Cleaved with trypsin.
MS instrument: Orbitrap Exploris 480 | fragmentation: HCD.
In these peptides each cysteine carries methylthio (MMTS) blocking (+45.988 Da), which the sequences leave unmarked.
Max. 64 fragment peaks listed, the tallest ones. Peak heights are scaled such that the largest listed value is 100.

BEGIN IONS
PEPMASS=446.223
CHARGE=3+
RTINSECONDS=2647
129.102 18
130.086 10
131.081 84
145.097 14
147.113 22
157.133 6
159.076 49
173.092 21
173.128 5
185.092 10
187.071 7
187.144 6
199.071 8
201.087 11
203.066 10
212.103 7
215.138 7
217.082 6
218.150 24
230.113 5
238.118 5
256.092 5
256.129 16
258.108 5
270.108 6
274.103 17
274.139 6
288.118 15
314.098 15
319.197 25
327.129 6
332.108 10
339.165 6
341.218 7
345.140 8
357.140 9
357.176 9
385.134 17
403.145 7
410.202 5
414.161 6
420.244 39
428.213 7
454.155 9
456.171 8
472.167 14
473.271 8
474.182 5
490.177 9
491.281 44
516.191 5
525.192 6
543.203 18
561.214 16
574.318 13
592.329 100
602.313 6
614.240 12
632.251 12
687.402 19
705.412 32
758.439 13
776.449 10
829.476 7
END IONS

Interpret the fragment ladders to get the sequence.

Precursor (3+) at m/z 446.223: neutral mass 1335.647 Da.

y series from the C-terminal end, starting value H2O + H+ (19.018):
y1 147.113: +128.095 = K
y2 218.150: +71.037 = A
y3 319.197: +101.047 = T
y4 420.244: +101.047 = T
y5 491.281: +71.037 = A
y6 592.329: +101.048 = T
y7 705.412: +113.083 = L/I
y8 776.449: +71.037 = A
End of the y ladder to MH+: 560.21 = a stretch that the mass alone does not identify

b ladder, starting at 1.007 for a proton, read from the N-terminus:
b2 159.076: +158.069 = a gap that could be A + S, or G + T
b3 288.118: +129.042 = E
b5 490.177: +202.059 = a gap that could be A + M, or D + S
b6 561.214: +71.037 = A
b7 632.251: +71.037 = A

Together the steps give [158.069 Da]E[202.059 Da]AALTATTAK, with each open stretch written as its mass. L stands for leucine or isoleucine, which have the same mass.

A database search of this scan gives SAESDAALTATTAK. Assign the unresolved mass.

158.069: SA, 158.069 by calculation
202.059: SD, 202.059 by calculation
Peptide mass: 1335.652 Da (calculated).

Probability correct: 0.99
Explained peaks: 147.113 -> y1 +K, 218.150 -> y2 +A, 319.197 -> y3 +T, 420.244 -> y4 +T, 491.281 -> y5 +A, 592.329 -> y6 +T, 705.412 -> y7 +L, 776.449 -> y8 +A, 159.076 -> b2 +SA, 288.118 -> b3 +E, 490.177 -> b5 +SD, 561.214 -> b6 +A, 632.251 -> b7 +A, 129.102 -> y1-H2O, 130.086 -> y1-NH3, 473.271 -> y5-H2O, 574.318 -> y6-H2O, 687.402 -> y7-H2O, 758.439 -> y8-H2O, 829.476 -> y9-H2O, 270.108 -> b3-H2O, 357.140 -> b4-H2O, 472.167 -> b5-H2O, 543.203 -> b6-H2O, 614.240 -> b7-H2O, 131.081 -> a2, 145.097 -> int. TA-CO, 173.092 -> int. TA, 187.071 -> int. DA, 187.144 -> int. LT-CO, 199.071 -> int. ES-H2O, 201.087 -> int. AE, 203.066 -> int. SD, 215.138 -> int. LT, 217.082 -> int. ES, 256.092 -> int. SDA-H2O, 256.129 -> int. TAT-H2O, 258.108 -> int. DAA, 274.103 -> int. SDA, 274.139 -> int. TAT, 314.098 -> int. ESD-H2O, 332.108 -> int. ESD, 345.140 -> int. SDAA, 403.145 -> int. AESD